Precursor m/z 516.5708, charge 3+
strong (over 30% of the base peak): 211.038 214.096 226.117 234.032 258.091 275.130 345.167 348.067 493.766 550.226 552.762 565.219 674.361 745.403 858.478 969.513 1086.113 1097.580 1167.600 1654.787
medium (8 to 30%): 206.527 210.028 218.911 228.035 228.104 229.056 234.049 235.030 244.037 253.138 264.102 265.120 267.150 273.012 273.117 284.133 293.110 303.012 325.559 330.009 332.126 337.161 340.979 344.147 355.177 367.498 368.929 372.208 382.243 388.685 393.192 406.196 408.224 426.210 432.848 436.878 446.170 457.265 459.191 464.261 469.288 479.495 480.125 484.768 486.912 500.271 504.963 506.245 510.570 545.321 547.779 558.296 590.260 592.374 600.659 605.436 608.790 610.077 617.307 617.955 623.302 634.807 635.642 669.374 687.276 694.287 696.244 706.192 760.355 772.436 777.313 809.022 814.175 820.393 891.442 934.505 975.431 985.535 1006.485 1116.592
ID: NGC[+57.0215]IPDASKDDVEK
ID confidence: tentative
Observed mass: 1546.691 Da
Ion assignments: prec-H2O+++ = 510.570; y7+ = 820.393; y8+ = 891.442; y9+ = 1006.485

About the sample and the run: The sample comes from Saccharomyces cerevisiae. Digest: trypsin. Acquisition was done on impact II. Multiply charged fragments may be listed at their singly charged m/z, since the data were charge-deconvoluted.